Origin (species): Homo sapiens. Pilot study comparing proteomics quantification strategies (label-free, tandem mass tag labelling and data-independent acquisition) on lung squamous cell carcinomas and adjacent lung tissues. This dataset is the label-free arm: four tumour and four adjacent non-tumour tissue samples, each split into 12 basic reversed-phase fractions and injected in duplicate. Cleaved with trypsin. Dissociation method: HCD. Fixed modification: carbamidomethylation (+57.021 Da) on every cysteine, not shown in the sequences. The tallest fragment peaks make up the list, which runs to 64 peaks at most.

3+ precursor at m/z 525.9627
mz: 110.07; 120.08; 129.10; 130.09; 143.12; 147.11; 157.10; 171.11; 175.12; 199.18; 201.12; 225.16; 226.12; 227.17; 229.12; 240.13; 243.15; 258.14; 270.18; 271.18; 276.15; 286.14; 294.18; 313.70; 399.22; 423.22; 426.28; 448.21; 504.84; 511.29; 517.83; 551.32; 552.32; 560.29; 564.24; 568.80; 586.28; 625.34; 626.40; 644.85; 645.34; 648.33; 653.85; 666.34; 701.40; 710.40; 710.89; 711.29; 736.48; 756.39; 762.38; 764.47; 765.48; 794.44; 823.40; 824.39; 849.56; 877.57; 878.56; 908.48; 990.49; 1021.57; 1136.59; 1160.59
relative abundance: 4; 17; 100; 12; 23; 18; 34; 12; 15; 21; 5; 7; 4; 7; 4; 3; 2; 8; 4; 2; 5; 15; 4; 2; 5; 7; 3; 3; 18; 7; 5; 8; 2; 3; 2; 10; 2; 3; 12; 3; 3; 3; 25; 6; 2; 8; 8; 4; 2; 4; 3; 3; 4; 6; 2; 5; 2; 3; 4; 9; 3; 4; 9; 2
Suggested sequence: [+43.0058]-IIGIDLNKDKFEK, very strong, 99%
Mods: carbamylation on the N-terminus; Monoisotopic mass: 1574.8668 Da; Precursor error: -0.3 ppm; Share of listed intensity explained: 68%; Bonds covered: 12 of 12; Source protein: All-trans-retinol dehydrogenase [NAD(+)] ADH7 (ADH7, P40394); Protein's organism: Homo sapiens; Neutral mass: 1574.866 Da
Annotation:
129.10: a1
157.10: b1
653.85: y11^2
143.12: int IG-CO
147.11: y1
120.08: immonium F
286.14: int GID
130.09: y1-NH3
171.11: int IG
568.80: y9^2
908.48: y7
1136.59: y9
258.14: y2-H2O
551.32: y4
423.22: y3
511.29: y8^2
794.44: y6
666.34: y5
399.22: int IGID
201.12: int ID-CO
276.15: y2
1021.57: y8
229.12: int ID
270.18: b2
644.85: y11-H2O^2
645.34: y11-NH3^2
625.34: y10^2
648.33: y5-H2O
243.15: int NK
701.40: y12-H2O^2